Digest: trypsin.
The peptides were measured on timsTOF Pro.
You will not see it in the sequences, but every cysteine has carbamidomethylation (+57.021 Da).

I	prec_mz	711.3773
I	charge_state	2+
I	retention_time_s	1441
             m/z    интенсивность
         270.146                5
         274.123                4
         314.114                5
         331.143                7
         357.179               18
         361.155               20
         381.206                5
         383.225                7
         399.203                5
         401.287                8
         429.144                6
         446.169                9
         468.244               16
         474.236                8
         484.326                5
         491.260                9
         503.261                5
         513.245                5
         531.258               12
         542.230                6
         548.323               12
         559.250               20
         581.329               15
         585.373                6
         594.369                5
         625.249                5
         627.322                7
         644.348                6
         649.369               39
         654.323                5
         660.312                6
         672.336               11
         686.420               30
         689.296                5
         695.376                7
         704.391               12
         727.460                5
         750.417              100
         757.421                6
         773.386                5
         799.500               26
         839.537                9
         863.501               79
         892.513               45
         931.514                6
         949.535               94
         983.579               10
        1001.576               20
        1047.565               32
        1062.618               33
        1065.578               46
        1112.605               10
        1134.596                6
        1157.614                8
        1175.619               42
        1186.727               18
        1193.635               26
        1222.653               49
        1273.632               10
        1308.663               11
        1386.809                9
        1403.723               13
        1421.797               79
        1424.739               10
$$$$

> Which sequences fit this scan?
LDQW(ox)LTTM(ox)LLR
Confidence in the match: good

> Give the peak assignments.
357.18 [b3] | 401.29 [y3] | 446.17 [DQW(ox) internal] | 484.33 [y4-CH4SO] | 531.26 [a4] | 542.23 [b4-NH3] | 548.32 [y4] | 559.25 [b4] | 585.37 [y5-CH4SO] | 649.37 [y5] | 654.32 [b5-H2O] | 672.34 [b5] | 686.42 [y6-CH4SO] | 750.42 [y6] | 773.39 [b6] | 799.50 [y7-CH4SO] | 863.50 [y7] | 1001.58 [y8-CH4SO] | 1047.57 [y8-H2O] | 1065.58 [y8] | 1175.62 [y9-H2O] | 1193.64 [y9] | 1308.66 [y10]

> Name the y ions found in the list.
y3, y4, y5, y6, y7, y8, y9 and y10.

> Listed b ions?
b3, b4, b5 and b6.

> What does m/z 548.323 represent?
What appears at m/z 548.323 is y4, namely the last 4 residues (MLLR), charge 1+.

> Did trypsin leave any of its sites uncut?
No.